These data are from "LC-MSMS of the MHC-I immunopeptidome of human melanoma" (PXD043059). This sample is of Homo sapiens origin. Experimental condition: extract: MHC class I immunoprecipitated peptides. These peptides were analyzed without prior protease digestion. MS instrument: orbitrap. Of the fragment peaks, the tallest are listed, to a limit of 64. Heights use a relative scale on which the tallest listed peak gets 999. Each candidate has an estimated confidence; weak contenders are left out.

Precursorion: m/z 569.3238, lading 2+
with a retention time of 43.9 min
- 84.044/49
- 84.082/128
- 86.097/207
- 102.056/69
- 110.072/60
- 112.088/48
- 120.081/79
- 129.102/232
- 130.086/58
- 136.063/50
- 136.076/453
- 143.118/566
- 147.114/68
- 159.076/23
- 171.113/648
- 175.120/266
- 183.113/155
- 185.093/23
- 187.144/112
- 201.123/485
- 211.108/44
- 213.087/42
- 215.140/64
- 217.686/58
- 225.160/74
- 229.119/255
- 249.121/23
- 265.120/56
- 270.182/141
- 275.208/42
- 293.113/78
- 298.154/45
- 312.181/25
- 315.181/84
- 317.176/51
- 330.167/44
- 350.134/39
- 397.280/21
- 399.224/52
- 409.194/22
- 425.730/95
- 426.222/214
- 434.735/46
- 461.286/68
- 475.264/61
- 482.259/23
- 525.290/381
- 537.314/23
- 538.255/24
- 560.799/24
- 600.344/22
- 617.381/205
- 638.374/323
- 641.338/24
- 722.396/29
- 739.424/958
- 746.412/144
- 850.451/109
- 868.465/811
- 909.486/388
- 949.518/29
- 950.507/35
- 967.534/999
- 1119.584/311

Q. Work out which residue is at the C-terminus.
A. That is arginine (R).

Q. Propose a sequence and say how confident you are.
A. AVVETLVNHR
Match confidence: 99%

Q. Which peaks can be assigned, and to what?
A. 84.044 is E-H2O immonium, 86.097 is L/I immonium, 102.056 is E immonium, 110.072 is H immonium, 112.088 is R-NH3 immonium, 143.118 is a2, 171.113 is b2, 175.120 is y1, 187.144 is int TL-CO, 201.123 is int VE-CO, 211.108 is int VE-H2O, 215.140 is int TL, 229.119 is int VE, 270.182 is b3, 312.181 is y2, 330.167 is int VET, 399.224 is b4, 409.194 is y3-NH3, 425.730 is y7-H2O²⁺, 426.222 is y3, 434.735 is y7²⁺, 475.264 is y8-H2O²⁺, 525.290 is y4, 638.374 is y5, 722.396 is y6-NH3, 739.424 is y6, 850.451 is y7-H2O, 868.465 is y7, 949.518 is y8-H2O, 950.507 is y8-NH3, 967.534 is y8

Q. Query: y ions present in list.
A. y1, y2, y3, y4, y5, y6, y7 and y8.

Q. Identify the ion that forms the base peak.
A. What appears at m/z 967.534 is y8, namely the last 8 residues (VETLVNHR), charge 1+.

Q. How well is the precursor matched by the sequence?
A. Compared with the calculated m/z (569.3224), the error amounts to +2.5 ppm.